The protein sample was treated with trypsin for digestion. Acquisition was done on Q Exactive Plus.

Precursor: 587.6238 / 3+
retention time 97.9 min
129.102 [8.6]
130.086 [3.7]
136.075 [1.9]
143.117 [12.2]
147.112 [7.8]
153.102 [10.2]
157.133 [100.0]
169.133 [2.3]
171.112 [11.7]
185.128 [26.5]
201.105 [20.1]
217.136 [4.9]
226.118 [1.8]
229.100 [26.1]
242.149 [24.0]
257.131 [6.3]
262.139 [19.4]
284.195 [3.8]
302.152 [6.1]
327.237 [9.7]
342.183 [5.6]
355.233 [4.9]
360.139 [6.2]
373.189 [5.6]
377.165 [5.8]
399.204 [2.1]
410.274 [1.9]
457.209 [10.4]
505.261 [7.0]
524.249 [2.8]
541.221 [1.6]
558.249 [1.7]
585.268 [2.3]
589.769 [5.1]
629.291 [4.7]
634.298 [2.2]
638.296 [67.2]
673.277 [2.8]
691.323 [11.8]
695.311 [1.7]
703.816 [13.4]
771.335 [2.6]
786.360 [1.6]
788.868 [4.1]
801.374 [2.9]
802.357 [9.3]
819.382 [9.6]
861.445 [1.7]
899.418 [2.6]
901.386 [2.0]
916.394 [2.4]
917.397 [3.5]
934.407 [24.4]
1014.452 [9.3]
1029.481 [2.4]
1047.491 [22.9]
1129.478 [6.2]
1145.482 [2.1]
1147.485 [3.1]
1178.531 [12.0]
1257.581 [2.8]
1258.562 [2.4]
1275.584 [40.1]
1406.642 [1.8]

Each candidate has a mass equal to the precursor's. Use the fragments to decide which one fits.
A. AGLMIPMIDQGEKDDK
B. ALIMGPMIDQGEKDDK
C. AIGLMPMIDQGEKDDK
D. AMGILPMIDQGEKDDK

Answer: C

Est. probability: 0.99
Peak annotations:
* 129.102 = y1-H2O
* 130.086 = y1-NH3
* 143.117 = int IG-CO
* 147.112 = y1
* 157.133 = a2
* 171.112 = int IG
* 185.128 = b2
* 201.105 = int MP-CO
* 229.100 = int MP
* 242.149 = b3
* 262.139 = y2
* 284.195 = int IGL
* 302.152 = int GLM
* 327.237 = a4
* 342.183 = int LMP
* 355.233 = b4
* 360.139 = y3-NH3
* 377.165 = y3
* 399.204 = int GLMP
* 457.209 = int PMID
* 505.261 = y4
* 524.249 = y9++
* 585.268 = int PMIDQ
* 589.769 = y10++
* 629.291 = y11-H2O++
* 634.298 = y5
* 638.296 = y11++
* 691.323 = y6
* 703.816 = y12++
* 788.868 = y14++
* 801.374 = y7-H2O
* 802.357 = y7-NH3
* 819.382 = y7
* 916.394 = y8-H2O
* 934.407 = y8
* 1029.481 = y9-H2O
* 1047.491 = y9
* 1178.531 = y10
* 1257.581 = y11-H2O
* 1258.562 = y11-NH3
* 1275.584 = y11